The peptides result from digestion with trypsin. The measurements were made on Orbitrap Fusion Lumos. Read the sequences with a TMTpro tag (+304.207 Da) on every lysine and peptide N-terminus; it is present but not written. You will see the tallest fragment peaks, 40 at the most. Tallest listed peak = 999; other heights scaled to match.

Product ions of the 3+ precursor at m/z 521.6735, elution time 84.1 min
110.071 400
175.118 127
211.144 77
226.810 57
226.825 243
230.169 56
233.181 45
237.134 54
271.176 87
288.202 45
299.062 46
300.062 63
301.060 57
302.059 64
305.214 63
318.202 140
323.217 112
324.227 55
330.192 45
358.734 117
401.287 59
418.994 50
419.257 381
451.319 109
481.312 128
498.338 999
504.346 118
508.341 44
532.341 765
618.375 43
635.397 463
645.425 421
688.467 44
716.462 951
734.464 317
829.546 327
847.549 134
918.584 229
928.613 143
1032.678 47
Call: NLLAIVHPILR (99%)
Mods: only the fixed ones
Chemical formula: C67[13C]7H128N18[15N]2O16
Theoretical neutral mass: 1561.9993 Da
Precursor mass error: -0.4 ppm
Matched intensity: 85%
Backbone bonds with an ion: 10 of 10
Neutral mass: 1561.999 Da
Interpreted peaks: {"y1": 175.118, "y2": 288.202, "y3": 401.287, "y4": 498.338, "y5": 635.397, "y5++": 318.202, "y6": 734.464, "y7": 847.549, "y8": 918.584, "b1": 419.257, "b2": 532.341, "b3": 645.425, "b4": 716.462, "b5": 829.546, "b6": 928.613, "y2-NH3": 271.176, "y4-NH3": 481.312, "y5-NH3": 618.375, "a2": 504.346, "a4": 688.467, "int PI": 211.144, "int VH": 237.134, "int PIL": 324.227, "immonium H": 110.071, "whole tag": 305.214}